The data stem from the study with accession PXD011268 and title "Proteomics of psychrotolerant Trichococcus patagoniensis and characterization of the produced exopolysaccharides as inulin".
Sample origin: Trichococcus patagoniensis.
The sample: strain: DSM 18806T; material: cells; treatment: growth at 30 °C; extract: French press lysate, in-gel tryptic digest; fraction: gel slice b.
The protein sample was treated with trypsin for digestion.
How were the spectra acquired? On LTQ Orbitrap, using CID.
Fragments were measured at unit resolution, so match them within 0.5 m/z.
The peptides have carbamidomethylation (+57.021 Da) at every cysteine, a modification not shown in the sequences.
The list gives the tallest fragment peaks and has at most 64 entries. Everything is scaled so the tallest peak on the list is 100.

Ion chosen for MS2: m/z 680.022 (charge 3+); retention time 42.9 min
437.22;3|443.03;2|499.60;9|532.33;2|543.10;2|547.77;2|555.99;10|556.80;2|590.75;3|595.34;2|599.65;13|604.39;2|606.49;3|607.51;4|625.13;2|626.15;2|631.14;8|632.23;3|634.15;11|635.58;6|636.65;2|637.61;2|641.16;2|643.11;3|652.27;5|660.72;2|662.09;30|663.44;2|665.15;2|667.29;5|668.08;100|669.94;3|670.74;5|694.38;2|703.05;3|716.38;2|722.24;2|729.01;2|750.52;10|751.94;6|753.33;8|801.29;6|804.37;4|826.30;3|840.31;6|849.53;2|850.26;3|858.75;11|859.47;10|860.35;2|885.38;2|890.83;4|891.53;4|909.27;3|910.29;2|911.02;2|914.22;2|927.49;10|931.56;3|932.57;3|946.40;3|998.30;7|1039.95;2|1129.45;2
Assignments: y3 437.22, y5 652.27, y6 753.33, y7 840.31, y8 927.49, b9 2+ 499.60, b11 2+ 599.65, b16 2+ 858.75, b17 2+ 932.57, y5-H2O or b12-H2O 2+ 634.15
Sequence: QTKIDIDALLSSTNTDFR, probability 0.99
Calculated monoisotopic mass: 2037.0378 Da
Protein: Pyruvate dehydrogenase E1 component subunit alpha (C8U37_101217, A0A2T5IRE5)
Neutral mass: 2037.044 Da
Stretches of unproven order: Q1-L9, N14-T15